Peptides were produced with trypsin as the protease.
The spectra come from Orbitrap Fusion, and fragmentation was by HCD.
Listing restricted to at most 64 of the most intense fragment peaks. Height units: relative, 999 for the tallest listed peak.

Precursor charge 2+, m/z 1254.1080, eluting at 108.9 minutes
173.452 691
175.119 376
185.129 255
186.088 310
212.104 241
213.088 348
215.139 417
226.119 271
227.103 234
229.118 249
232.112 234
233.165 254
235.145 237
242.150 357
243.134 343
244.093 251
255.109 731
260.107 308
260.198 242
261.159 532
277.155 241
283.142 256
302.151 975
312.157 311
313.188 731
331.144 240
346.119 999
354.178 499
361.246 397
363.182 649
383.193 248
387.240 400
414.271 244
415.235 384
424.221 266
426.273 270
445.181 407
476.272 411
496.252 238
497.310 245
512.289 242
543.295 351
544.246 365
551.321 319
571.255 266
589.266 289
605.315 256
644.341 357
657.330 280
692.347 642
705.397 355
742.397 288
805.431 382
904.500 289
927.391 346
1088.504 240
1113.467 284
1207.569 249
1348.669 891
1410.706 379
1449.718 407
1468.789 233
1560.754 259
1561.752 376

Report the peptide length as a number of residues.
A total of 23 residues.

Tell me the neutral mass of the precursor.
Applying (m/z − 1.00728) × 2 yields 2506.201 Da.

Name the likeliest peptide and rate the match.
1) ANC(cam)VAPGFIQTPMTDVLSEDTIK (near certain)

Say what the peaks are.
186.088 is b2 | 226.119 is APG internal | 260.198 is y2 | 302.151 is PGF internal | 331.144 is C(cam)VA internal | 346.119 is b3 | 361.246 is y3 | 415.235 is PGFI internal | 476.272 is y4 | 543.295 is PGFIQ internal | 544.246 is PMTDV internal | 605.315 is y5 | 644.341 is PGFIQT internal | 657.330 is PMTDVL internal | 692.347 is y6 | 805.431 is y7 | 904.500 is y8 | 1348.669 is y12 | 1449.718 is y13 | 1560.754 is y14-NH3 | 1561.752 is y14-NH3 isotope

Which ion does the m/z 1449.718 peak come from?
The identity of the m/z 1449.718 peak is y13: the last 13 residues (TPMTDVLSEDTIK), charge 1+.